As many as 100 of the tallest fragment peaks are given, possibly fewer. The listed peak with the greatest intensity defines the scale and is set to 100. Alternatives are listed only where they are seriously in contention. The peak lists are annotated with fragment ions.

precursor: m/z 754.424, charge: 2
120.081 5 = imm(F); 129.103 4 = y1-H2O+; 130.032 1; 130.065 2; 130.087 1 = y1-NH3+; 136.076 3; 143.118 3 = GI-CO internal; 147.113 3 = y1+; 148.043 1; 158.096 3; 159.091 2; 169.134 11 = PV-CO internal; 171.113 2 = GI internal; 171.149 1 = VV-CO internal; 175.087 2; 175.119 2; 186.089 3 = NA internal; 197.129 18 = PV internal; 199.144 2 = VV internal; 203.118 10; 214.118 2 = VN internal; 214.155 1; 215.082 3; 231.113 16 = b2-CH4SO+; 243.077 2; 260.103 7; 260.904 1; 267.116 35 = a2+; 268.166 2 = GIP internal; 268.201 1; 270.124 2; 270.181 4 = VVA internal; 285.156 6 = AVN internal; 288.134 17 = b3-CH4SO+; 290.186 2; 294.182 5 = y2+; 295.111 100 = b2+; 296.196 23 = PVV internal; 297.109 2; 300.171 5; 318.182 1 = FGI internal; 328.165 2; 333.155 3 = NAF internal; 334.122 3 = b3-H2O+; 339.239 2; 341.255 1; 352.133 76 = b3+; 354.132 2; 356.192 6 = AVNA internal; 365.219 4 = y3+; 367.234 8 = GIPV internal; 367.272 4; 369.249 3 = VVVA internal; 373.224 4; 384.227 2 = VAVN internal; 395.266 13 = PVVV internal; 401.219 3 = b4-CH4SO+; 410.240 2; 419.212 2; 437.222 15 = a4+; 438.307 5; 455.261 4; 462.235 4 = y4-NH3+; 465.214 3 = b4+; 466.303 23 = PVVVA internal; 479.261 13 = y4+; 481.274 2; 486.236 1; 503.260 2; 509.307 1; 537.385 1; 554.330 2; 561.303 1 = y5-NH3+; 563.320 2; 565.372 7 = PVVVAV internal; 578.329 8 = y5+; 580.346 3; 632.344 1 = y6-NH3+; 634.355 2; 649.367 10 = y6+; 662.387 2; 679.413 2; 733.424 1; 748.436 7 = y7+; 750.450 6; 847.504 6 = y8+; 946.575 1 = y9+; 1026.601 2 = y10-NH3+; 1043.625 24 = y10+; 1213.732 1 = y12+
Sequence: M[Oxidation]FGIPVVVAVNAFK
Confidence in the match: 0.99
Could also be: none
Molecular formula: C72H114N16O17S; Calculated monoisotopic mass: 1506.8269 Da; Intensity explained: 83%; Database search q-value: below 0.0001; From protein: C-1-tetrahydrofolate synthase, cytoplasmic (MTHFD1, P11586); Precursor neutral mass: 1506.833 Da; Order not shown by the fragments: M1-F2

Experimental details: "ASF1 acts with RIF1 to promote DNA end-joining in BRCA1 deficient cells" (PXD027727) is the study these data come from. The sample originates from Homo sapiens. Sample details: strain: HEK293T; material: cells; genotype: overexpression of SFB-tagged ASF1A; treatment: bait: SFB-ASF1A; extract: tandem affinity purification. Peptides were generated by digestion with trypsin. Instrument: Q Exactive HF (fragmentation by HCD).